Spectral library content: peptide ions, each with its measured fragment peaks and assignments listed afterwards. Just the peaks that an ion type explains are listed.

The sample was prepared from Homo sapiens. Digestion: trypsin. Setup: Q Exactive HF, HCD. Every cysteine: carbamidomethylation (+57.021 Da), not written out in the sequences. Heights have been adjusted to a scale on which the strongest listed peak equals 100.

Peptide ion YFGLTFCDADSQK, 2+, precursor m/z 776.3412
120.08	53	immonium F
129.10	61	y1-H2O
130.09	15	y1-NH3
133.04	10	immonium C(cam)
136.08	100	immonium Y
147.11	36	y1
283.14	83	a2
311.14	31	b2
362.20	14	y3
368.16	48	b3
477.23	11	y4
548.27	14	y5
823.31	24	y7
970.39	31	y8
1071.43	41	y9
1241.54	35	y11
Probability: 99%